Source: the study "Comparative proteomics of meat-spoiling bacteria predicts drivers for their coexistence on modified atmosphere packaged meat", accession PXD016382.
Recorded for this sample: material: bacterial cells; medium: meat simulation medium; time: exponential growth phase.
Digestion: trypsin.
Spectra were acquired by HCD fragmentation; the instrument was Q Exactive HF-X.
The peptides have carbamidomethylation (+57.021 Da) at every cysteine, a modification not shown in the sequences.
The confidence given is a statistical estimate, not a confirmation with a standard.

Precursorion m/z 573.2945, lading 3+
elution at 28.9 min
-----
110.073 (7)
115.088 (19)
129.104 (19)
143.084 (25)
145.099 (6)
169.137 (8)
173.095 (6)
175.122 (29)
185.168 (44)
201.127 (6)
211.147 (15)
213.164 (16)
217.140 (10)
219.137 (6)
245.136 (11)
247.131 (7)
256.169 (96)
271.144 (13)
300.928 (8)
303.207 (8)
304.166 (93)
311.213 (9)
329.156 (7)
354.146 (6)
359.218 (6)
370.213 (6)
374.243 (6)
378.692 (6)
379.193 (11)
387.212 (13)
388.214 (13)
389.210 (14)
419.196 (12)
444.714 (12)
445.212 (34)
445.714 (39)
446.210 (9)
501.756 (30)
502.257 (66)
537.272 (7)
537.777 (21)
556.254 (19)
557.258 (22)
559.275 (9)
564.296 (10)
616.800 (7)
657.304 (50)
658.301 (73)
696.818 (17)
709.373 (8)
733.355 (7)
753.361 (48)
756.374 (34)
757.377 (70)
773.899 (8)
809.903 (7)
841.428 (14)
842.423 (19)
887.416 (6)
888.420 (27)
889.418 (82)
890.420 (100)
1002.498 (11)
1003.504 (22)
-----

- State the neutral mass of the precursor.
  1716.862 Da, the result of (m/z minus 1.00728) times 3.

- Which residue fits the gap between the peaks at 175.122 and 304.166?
  Subtraction gives 129.044, which matches the residue mass of glutamate (E) (129.043).

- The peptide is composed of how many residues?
  A total of 14 residues.

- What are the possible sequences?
  VILCDSEKDPEKER (confident, 99%)

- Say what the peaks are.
  y1 = 175.122 | a2 = 185.168 | b2 = 213.164 | y2 = 304.166 | y10(2+) = 616.800 | y11(2+) = 696.818 | y12(2+) = 753.361 | y13(2+) = 809.903
Probably mixed in: AAIMVTHDER/2 at m/z 571.79, with b2 = 143.084 | b3 = 256.169 | b4 = 387.212 | y3 = 419.196 | y4 = 556.254 | y5 = 657.304 | y6 = 756.374 | y7 = 887.416